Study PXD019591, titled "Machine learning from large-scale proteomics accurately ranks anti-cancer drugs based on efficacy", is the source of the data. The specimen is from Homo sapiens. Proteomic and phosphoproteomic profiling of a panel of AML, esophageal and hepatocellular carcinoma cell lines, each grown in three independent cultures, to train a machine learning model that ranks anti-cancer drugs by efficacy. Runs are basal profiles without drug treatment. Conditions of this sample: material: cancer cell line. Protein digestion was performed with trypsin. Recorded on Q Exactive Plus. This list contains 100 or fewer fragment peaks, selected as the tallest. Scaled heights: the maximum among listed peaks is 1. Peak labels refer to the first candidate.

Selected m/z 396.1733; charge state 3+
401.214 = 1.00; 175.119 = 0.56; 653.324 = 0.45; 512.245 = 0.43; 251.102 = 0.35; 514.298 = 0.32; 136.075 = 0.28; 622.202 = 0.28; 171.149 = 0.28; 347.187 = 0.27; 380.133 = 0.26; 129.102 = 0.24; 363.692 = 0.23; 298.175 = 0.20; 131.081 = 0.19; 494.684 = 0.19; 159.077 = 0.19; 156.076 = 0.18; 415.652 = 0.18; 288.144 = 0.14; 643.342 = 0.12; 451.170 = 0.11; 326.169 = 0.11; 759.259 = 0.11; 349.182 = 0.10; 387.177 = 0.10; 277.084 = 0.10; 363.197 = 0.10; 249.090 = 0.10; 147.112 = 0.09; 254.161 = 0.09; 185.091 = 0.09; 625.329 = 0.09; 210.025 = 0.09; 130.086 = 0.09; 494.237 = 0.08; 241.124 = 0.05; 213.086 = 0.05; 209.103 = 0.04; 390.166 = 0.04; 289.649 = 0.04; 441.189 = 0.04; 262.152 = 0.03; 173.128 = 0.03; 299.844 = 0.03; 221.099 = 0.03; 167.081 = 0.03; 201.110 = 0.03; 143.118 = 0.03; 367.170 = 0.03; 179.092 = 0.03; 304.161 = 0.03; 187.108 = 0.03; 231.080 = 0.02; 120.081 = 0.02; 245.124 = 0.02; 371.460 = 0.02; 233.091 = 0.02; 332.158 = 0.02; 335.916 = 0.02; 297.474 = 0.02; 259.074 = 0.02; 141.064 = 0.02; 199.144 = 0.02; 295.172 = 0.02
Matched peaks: 175.119 y1 +R; 441.189 y3 +S(ph)V; 221.099 y3^2; 622.202 y4 +T(ph); 759.259 y5 +H; 380.133 y5^2; 390.166 parent-18^3
Ranked matches:
#1 NLSLHT(ph)S(ph)VR (prob. 65%)
#2 none of these (prob. 35%)